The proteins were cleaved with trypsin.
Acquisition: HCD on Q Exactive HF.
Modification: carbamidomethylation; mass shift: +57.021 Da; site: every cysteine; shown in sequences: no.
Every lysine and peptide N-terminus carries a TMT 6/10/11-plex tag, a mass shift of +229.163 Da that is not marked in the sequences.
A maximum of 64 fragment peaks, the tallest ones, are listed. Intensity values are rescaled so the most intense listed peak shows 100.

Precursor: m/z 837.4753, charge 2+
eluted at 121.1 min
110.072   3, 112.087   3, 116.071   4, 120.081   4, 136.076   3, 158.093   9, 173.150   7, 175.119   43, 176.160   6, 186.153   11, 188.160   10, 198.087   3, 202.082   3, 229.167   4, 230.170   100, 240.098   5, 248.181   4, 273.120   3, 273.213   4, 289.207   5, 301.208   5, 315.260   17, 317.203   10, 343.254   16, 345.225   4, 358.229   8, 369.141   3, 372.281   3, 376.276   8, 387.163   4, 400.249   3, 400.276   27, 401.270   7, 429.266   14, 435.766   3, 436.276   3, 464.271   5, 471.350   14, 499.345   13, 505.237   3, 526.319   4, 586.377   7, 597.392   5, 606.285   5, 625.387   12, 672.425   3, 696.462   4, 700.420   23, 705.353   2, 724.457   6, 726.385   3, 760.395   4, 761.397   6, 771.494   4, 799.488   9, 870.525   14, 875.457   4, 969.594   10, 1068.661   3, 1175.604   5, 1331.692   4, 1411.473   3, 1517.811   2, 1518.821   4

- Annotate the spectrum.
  {"whole tag": 230.170, "y1+": 175.119, "b2+": 400.276, "b5+": 700.420, "a1+": 315.260, "b1+": 343.254, "b7+": 870.525, "a3+": 471.350, "b3+": 499.345, "b8+": 969.594, "b6+": 799.488, "y1-NH3+": 158.093, "b4+": 586.377, "y11+": 1175.604, "y5+": 606.285, "y8+": 875.457, "a6+": 771.494, "y13+": 1331.692, "y3-NH3+": 387.163, "a5+": 672.425, "y4+": 505.237, "a2+": 372.281, "y2-NH3+": 273.120, "b9+": 1068.661, "imm. R-NH3": 112.087, "int. SN": 202.082, "y6+": 705.353}

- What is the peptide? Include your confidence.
  LGVSNVAVVTTNDR
Estimated probability: 0.99

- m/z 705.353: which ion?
  You are looking at y6+ at m/z 705.353, which corresponds to the last 6 residues (VTTNDR), charge 1+.

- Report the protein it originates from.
  DNA 3'-5' helicase (EHUX00137_LOCUS39767, A0A7S3TLT9), residues 272 to 285; the same sequence is also encoded elsewhere (other genes: 3).

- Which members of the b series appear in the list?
  b1, b2, b3, b4, b5, b6, b7, b8 and b9.

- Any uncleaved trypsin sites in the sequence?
  No site was missed.